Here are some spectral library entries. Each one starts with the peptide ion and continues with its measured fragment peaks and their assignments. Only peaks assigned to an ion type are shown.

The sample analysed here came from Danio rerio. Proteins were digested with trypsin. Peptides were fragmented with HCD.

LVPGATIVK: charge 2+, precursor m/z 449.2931
129.103 20 y1-H2O
130.087 15 y1-NH3
147.113 29 y1
185.165 66 a2
213.160 16 b2
226.119 11 PGA internal
246.182 7 y2
325.188 3 VPGA internal
327.167 17 PGAT internal
343.217 100 y7++
359.266 3 y3
384.234 4 y8-NH3++
440.251 28 PGATI internal
460.313 3 y4
511.325 5 a6
521.310 5 b6-H2O
531.351 6 y5
539.320 10 b6
588.373 37 y6
667.419 3 y7-H2O
685.427 58 y7
Match confidence: 99%

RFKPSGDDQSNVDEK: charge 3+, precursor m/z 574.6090
157.098 11 PS-CO internal
185.093 5 PS internal
202.083 13 SN internal
207.635 5 b3-H2O++
214.120 6 NV internal
215.103 8 VD internal
217.083 5 DE-CO internal
244.094 10 DQ internal
245.077 9 DE internal
258.146 100 y2-H2O
265.167 15 b4++
276.156 72 y2
299.678 16 b5-H2O++
304.178 16 b2
337.194 19 b6++
357.142 13 PSGD internal
373.172 11 y3-H2O
391.184 47 y3
394.707 61 b7++
415.247 12 b3-NH3
432.273 69 b3
443.214 11 b8-H2O++
452.220 76 b8++
472.169 16 PSGDD internal
490.253 15 y4
507.742 6 b9-NH3++
516.249 31 b9++
550.762 15 b10-H2O++
551.256 9 b10-NH3++
559.767 13 b10++
568.607 14 precursor-H2O+++
568.938 27 precursor-NH3+++
604.294 21 y5
607.782 28 b11-H2O++
608.275 34 b11-NH3++
616.788 29 b11++
657.314 8 b12-H2O++
666.320 8 b12++
673.378 9 b6
691.327 60 y6
714.830 11 b13-H2O++
715.326 13 b13-NH3++
723.836 41 b13++
788.407 29 b7
801.377 6 y7-H2O
802.358 27 y7-NH3
819.386 14 y7
885.421 11 b8-H2O
903.433 42 b8
934.421 22 y8
1031.497 8 b9
1106.461 9 y10
1118.534 5 b10
1193.497 15 y11
1232.578 10 b11
Match confidence: 99%

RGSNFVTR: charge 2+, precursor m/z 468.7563
112.087 12 immonium R-NH3
120.081 18 immonium F
157.109 8 y1-H2O
158.093 19 y1-NH3
175.120 96 y1
259.143 10 y2-NH3
415.205 13 b4
459.748 9 precursor-H2O++
460.242 100 precursor-NH3++
534.278 10 a5
562.276 35 b5
633.350 13 a6
661.343 17 b6
723.377 12 y6
762.393 15 b7
780.407 35 y7
Match confidence: 99%

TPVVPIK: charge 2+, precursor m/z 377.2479
84.081 13 immonium K-NH3
86.097 28 immonium L/I
129.103 21 y1-H2O
130.087 18 y1-NH3
147.113 39 y1
169.134 23 PV-CO internal
171.113 24 a2
171.150 3 VV-CO internal
181.098 3 b2-H2O
183.150 11 PI-CO internal
197.129 25 PV internal
199.108 11 b2
199.144 2 VV internal
211.145 10 PI internal
260.198 5 y2
280.166 4 b3-H2O
296.198 18 PVV internal
298.177 8 b3
310.213 3 VPI internal
326.724 100 y6++
339.240 3 y3-H2O
357.250 79 y3
368.243 2 precursor-H2O++
369.251 2 a4
379.234 3 b4-H2O
393.251 9 PVVP internal
397.245 9 b4
438.308 1 y4-H2O
456.319 37 y4
466.301 1 a5
476.288 3 b5-H2O
494.298 2 b5
506.335 5 PVVPI internal
555.387 30 y5
652.441 19 y6
Match confidence: 99%